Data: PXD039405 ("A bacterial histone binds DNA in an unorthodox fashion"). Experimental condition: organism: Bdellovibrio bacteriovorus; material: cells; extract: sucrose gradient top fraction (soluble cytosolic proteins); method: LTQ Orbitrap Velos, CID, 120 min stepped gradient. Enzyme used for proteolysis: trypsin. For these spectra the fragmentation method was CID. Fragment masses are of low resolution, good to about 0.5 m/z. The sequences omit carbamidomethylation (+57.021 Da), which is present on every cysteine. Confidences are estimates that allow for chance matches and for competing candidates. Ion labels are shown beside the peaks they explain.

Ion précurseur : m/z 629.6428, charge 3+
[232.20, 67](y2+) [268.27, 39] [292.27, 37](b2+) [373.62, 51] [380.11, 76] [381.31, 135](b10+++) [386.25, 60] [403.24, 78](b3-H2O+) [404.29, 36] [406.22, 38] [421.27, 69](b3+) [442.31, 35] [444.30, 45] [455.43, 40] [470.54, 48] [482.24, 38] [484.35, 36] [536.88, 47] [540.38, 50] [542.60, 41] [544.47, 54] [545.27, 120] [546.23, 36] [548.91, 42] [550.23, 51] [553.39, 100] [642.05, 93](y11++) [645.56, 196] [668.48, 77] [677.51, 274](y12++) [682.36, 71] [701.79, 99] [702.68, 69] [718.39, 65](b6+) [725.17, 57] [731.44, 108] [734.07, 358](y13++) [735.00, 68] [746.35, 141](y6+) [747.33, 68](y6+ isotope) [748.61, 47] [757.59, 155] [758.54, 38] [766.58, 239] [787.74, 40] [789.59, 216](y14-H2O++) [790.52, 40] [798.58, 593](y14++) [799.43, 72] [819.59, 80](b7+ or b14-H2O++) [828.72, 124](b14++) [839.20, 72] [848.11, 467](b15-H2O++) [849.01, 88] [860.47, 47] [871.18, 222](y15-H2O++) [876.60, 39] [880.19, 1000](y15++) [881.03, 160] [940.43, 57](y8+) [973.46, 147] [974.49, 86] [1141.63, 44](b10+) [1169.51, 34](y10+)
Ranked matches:
1. KYELAITQGHHTM(ox)EGR, probability 0.99
Calculated mass: 1885.9105 Da; Precursor mass error: -2.1 ppm; Species: Bdellovibrio bacteriovorus; Order not shown by the fragments: T7-Q8, G9-H10, H11-E14, G15-R16